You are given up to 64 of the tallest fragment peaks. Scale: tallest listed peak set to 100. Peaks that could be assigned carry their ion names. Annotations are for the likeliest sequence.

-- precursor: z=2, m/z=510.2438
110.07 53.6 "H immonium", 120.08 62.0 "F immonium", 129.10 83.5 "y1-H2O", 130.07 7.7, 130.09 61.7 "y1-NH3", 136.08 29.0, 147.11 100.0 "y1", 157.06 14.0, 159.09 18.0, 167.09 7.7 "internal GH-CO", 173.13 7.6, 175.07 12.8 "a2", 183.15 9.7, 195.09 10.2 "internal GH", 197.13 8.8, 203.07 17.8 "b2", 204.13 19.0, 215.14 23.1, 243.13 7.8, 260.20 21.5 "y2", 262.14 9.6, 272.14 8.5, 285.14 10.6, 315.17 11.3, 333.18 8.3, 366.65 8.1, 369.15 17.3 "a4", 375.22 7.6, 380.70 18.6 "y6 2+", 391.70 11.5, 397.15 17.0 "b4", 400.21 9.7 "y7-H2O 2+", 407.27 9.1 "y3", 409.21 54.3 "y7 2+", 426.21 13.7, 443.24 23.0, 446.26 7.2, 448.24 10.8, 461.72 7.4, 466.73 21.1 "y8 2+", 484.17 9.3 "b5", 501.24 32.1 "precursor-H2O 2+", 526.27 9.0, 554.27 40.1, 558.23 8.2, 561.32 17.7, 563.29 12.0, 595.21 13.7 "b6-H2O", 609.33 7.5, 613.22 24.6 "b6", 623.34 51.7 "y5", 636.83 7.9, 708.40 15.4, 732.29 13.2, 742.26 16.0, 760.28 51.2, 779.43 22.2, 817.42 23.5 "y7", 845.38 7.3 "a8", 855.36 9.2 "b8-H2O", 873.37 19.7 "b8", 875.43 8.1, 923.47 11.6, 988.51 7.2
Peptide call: SDGHSEFLK
Probability: 99%
PTMs: none
Precursor error: +1.1 ppm
Explained intensity: 59%
Bond coverage: 8 of 8
From protein: Protein disulfide-isomerase A3 (Pdia3, P27773)
Residues: 165-173
Peptide ends: one end was not made by the enzyme
Stretches of unproven order: none

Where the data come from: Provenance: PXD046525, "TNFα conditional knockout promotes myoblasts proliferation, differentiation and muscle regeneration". The sample was obtained from Mus musculus. Conditions of this sample: material: primary myoblasts; genotype: floxed control (Tnf flox); time: 2 days differentiation; extract: cytoplasmic protein fraction. The enzyme used for digestion was trypsin. The spectra come from Orbitrap Exploris 480, and fragmentation was by HCD.